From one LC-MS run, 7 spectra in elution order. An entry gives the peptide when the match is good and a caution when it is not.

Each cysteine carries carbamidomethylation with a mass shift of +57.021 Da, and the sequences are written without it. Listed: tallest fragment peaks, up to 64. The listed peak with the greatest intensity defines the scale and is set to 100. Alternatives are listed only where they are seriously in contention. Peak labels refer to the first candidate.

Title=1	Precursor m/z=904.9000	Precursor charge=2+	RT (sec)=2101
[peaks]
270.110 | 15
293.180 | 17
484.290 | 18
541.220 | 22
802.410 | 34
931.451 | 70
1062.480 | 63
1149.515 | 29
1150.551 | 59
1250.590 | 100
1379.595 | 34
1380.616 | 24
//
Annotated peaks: y4 at 484.290, y8 at 802.410, y9 +E at 931.451, y10 +M at 1062.480, y11 +S at 1149.515, y12 +T at 1250.590, y13 +E at 1379.595, b6-H2O at 541.220
Likeliest peptide: AATDAETSMESGSSSHLK - probable
Molecular formula: C71H117N21O32S
Species: Saccharomyces cerevisiae

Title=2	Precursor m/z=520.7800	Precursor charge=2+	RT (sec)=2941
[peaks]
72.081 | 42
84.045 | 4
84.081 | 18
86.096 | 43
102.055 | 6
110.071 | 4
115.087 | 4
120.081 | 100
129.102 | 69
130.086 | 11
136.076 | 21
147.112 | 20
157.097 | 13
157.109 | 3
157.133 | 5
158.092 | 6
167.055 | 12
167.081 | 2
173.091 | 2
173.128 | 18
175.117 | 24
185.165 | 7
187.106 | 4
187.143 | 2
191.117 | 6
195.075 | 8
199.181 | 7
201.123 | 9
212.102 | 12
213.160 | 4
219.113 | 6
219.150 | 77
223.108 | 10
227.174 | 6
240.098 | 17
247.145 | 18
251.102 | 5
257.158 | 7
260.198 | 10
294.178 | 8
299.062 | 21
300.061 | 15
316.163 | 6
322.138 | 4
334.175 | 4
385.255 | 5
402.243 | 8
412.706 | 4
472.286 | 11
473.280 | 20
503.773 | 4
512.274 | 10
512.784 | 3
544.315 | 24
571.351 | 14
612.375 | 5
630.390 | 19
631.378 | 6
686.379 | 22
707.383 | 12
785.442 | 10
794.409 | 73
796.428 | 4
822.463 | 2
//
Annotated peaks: y1 +R at 175.117, y4 +GAV at 402.243, y5 +A at 473.280, y6 +A at 544.315, y7 +Y at 707.383, y8 +S at 794.409, b2 +FV at 247.145, b3 +S at 334.175, y1-H2O at 157.109, y1-NH3 at 158.092, y2-NH3 at 257.158, b3-H2O at 316.163, a2 at 219.150, internal VS at 187.106, internal SY-CO at 223.108, internal SY at 251.102, internal SYA at 322.138, V immonium at 72.081, F immonium at 120.081, Y immonium at 136.076
Likeliest peptide: FVSYAAGAVR - secure
Molecular formula: C48H73N13O13

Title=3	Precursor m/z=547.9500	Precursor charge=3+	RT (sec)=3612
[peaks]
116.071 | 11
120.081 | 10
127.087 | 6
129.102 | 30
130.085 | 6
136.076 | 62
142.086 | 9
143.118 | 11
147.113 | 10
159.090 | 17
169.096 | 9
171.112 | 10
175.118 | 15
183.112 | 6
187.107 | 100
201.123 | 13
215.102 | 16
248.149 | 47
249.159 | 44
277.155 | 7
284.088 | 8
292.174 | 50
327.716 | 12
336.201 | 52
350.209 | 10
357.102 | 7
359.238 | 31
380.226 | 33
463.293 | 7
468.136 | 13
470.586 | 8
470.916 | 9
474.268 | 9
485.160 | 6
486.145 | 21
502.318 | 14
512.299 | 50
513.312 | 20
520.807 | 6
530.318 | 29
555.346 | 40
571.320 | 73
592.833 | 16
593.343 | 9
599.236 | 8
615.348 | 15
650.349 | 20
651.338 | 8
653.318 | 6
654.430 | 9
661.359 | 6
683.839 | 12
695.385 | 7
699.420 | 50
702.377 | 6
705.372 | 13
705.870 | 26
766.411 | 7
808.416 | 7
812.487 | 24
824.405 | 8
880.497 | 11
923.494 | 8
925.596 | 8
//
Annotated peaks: y1 +R at 175.118, y3 +AI at 359.238, y4 +D at 474.268, y5 +P at 571.320, y6 +K at 699.420, y6^2 at 350.209, y7 +I at 812.487, y8 +L at 925.596, y8^2 at 463.293, y9^2 +D at 520.807, y11^2 +GS at 592.833, y12^2 +N(+0.98) at 650.349, b2 +DV at 215.102, y5-H2O^2 at 277.155, y9-NH3^2 at 512.299, y13-H2O^2 at 705.372, y13-NH3^2 at 705.870, a2 at 187.107
Likeliest peptide: DVQN(+0.98)GSDLIKPDAIR - secure
Molecular formula: C69H116N20O26
Species: Saccharomyces cerevisiae

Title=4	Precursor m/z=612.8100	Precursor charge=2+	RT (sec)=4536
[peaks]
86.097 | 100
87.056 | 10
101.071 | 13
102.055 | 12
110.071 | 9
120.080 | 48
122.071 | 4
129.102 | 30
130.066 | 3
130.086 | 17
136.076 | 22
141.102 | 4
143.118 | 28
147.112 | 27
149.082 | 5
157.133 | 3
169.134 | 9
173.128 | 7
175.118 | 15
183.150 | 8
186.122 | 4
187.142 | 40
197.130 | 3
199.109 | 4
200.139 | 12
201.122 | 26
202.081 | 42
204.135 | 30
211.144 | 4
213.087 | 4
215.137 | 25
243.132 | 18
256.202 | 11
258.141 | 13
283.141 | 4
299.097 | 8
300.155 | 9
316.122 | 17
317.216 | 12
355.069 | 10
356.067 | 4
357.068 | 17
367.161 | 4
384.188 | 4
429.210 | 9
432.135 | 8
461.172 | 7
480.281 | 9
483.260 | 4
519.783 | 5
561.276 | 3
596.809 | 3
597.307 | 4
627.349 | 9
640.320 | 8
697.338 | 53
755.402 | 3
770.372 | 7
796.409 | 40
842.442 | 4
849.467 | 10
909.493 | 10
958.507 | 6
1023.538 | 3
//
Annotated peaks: y1 +R at 175.118, y5 at 640.320, y6 +G at 697.338, y7 +V at 796.409, y8 +L at 909.493, y9 +N at 1023.538, b2 +SN at 202.081, b3 +N at 316.122, b4 +L at 429.210, b3-NH3 at 299.097, L/I immonium at 86.097, N immonium at 87.056, F immonium at 120.080
Likeliest peptide: SNNLVGGFFNR - secure
Molecular formula: C54H81N17O16

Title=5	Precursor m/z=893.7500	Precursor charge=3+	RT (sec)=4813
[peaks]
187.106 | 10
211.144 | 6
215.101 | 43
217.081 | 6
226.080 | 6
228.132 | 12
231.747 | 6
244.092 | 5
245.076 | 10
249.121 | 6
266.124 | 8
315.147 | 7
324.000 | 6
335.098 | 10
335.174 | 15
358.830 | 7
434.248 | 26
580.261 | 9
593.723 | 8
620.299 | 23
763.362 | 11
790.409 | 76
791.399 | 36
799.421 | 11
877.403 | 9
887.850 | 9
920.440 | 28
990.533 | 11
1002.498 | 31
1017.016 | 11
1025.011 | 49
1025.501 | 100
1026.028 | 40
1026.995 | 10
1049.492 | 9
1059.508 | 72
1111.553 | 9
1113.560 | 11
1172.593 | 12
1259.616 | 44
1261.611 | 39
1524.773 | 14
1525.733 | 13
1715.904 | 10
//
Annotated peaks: y3 +GMK at 335.174, y4 +V at 434.248, y6 +GE at 620.299, y8 +GL at 790.409, y10 +PD at 1002.498, y11 +G at 1059.508, y12 +L at 1172.593, y13 +S at 1259.616, y15 +HQ(+0.98) at 1525.733, y15^2 at 763.362, y17^2 +WQ at 920.440, y19^2 +PI at 1025.501, b2 +VD at 215.101, a2 at 187.106, internal PI at 211.144, internal Q(+0.98)S at 217.081, internal EN-H2O at 226.080, internal GLG at 228.132, internal EN at 244.092, internal DE at 245.076, internal QH at 266.124, internal WQ at 315.147
Likeliest peptide: VDENGDPIWQHQ(+0.98)SLGPDGLGEVGMK - favoured or VDEN(+0.98)GDPIWQHQSLGPDGLGEVGMK - outside chance
Localization is not certain.
Species: Saccharomyces cerevisiae

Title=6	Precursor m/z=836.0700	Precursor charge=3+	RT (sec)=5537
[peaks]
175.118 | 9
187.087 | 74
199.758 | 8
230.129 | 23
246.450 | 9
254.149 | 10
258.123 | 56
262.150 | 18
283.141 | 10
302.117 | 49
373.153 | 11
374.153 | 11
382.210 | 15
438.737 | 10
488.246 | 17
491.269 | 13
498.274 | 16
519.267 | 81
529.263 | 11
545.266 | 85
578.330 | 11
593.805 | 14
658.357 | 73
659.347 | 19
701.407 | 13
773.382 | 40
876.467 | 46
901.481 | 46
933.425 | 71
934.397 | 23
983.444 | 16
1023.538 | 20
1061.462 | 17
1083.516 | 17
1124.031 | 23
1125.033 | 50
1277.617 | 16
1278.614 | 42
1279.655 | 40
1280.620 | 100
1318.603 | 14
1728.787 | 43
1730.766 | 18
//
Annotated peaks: y1 +R at 175.118, y2 +S at 262.150, y4 +PE at 488.246, y5 +G at 545.266, y6 +L at 658.357, y7 +D at 773.382, y8 +C at 933.425, y9 +Q at 1061.462, y14 at 1728.787, y19^2 at 1124.031, b2 +AW at 258.123, a2 at 230.129, internal PGV at 254.149, internal PGVQ at 382.210, internal PGVQH at 519.267
Likeliest peptide: AWPGVQHPLFFYQCDLGPESR with an M+2 precursor - secure
Molecular formula: C116H162N30O31S
Species: Saccharomyces cerevisiae

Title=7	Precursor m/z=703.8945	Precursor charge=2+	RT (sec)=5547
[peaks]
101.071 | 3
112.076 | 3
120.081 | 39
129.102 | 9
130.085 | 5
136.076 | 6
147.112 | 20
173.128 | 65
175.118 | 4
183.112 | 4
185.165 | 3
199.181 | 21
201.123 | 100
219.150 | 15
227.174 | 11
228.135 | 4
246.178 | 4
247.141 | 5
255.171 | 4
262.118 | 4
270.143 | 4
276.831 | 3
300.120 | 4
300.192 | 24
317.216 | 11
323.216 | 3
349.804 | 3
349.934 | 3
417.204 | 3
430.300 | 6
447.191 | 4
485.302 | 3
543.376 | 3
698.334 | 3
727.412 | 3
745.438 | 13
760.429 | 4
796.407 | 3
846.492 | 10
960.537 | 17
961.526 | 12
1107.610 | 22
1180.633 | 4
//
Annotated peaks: y1 +K at 147.112, y2 +V at 246.178, y3 +A at 317.216, y4 +L at 430.300, y5 +I at 543.376, y7 +SD at 745.438, y8 +T at 846.492, y9 +N at 960.537, y10 +F at 1107.610, b2 +SL at 201.123, b3 +V at 300.192, y1-H2O at 129.102, y1-NH3 at 130.085, b2-H2O at 183.112, a2 at 173.128, internal IL-CO at 199.181, internal VF-CO at 219.150, internal IL at 227.174, internal VF at 247.141, internal FN at 262.118, F immonium at 120.081
Likeliest peptide: SLVFNTSDILAVK - secure
Molecular formula: C64H107N15O20
Species: Saccharomyces cerevisiae

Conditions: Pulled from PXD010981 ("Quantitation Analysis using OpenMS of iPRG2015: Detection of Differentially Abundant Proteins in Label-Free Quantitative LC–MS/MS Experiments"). Sample organism: Saccharomyces cerevisiae. Sample conditions: strain: S288c (ATCC 204508); material: tryptic digest of whole cells with spiked-in protein digests; spike-in mixture: sample 1. The digestion used trypsin. The instrument was Q Exactive, and the fragmentation method was HCD.